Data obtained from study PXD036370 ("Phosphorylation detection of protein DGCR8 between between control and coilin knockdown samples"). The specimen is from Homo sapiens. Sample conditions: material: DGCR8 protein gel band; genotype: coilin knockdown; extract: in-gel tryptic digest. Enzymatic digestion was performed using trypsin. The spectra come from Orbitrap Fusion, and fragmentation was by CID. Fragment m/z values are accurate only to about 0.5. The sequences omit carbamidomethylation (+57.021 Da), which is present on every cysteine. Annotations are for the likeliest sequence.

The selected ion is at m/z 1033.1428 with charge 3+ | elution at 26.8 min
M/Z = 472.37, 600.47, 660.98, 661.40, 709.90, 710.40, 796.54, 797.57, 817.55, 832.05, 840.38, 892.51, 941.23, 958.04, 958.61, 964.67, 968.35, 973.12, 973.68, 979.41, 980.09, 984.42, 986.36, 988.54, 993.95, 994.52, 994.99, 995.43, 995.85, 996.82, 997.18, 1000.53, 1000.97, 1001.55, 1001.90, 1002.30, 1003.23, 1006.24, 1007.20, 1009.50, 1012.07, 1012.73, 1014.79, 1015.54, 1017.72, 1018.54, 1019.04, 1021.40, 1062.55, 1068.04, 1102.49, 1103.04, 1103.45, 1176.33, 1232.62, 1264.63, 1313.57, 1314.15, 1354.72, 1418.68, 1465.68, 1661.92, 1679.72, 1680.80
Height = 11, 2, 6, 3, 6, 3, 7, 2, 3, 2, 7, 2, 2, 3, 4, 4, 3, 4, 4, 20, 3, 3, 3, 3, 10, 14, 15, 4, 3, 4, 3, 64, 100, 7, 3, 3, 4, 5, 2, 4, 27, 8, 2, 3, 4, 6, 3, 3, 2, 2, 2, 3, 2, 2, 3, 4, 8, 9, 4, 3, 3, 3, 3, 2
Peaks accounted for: 472.37 (y4), 600.47 (y5 +K), 796.54 (y7 +PV), 1062.55 (y9 +VS(ph)), 709.90 (y13++), 1232.62 (y22++), 1465.68 (b12), 1679.72 (b14 +LT), 840.38 (b14++), 1018.54 (b18++), 1068.04 (b19++ +V), 964.67 (y9-H3PO4), 660.98 (y13-H3PO4++), 1102.49 (b20-H3PO4++), 1264.63 (b23-H3PO4++), 1000.97 (parent-H3PO4+++), 797.57 (y7 isotope), 1680.80 (b14 isotope)
Matches:
1) M(ox)KDNEEREQSSDLTPSGDVS(ph)PVKPLSR [0.90]
Mass error: -0.2 ppm
Backbone bonds with an ion: 8 of 26
Organism: Homo sapiens
Precursor neutral mass: 3096.407 Da
Stretches of unproven order: M1-E5, E6-D12, L13-T14, P15-D18, P21-V22, P24-R27